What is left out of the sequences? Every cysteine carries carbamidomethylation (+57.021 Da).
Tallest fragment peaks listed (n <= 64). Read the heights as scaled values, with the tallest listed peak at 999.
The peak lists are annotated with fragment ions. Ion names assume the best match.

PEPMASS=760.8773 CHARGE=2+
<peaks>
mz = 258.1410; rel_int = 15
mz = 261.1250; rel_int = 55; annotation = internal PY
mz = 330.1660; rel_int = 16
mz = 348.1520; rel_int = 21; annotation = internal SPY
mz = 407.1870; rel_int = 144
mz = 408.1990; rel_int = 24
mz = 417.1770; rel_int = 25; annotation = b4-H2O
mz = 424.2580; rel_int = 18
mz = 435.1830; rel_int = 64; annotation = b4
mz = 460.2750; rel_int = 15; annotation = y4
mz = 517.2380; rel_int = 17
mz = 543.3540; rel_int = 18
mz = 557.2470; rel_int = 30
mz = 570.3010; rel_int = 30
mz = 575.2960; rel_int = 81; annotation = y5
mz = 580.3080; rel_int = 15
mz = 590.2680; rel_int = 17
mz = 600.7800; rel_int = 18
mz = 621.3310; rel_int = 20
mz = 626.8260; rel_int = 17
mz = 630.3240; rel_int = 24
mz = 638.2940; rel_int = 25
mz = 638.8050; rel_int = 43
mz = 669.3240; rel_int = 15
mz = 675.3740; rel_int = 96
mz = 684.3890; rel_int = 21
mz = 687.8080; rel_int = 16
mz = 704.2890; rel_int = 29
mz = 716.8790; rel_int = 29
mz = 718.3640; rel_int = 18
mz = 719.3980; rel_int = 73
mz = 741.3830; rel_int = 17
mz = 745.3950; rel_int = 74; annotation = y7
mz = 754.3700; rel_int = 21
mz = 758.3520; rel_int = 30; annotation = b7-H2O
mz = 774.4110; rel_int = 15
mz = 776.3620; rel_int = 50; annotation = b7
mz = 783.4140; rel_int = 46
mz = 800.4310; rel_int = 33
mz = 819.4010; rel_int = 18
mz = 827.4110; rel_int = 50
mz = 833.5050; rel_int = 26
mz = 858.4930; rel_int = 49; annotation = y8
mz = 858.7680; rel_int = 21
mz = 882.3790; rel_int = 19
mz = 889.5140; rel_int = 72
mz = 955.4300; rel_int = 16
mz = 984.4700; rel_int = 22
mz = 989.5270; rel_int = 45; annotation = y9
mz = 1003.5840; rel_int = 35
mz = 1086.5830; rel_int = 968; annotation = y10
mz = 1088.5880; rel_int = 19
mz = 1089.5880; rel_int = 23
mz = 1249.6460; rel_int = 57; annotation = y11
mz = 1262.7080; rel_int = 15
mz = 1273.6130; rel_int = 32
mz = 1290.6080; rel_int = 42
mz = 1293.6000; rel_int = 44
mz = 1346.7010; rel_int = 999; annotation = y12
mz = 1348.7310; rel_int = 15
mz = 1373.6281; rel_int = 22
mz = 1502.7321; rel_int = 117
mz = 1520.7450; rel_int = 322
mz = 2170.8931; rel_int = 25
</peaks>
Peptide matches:
1. SSPYPMLAVDEALK (almost certain)
PTMs: none
Theoretical neutral mass: 1519.7592 Da
Precursor mass error: -12.6 ppm
Matched intensity: 57%
Source protein: MoaB/Mog domain-containing protein (PDIGIT_LOCUS2038, A0A9W4U6E9)
Neutral mass: 1519.740 Da
Order not fixed by the main ion series: A8-V9, E11-K14

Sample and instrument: Sampled organism(s): Periconia digitata. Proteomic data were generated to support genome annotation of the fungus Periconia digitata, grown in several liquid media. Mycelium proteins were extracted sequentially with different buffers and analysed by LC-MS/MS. The sample: strain: Y3 (CNCM I-4278); material: mycelium. Proteolysis was carried out with trypsin. Measured on timsTOF Pro.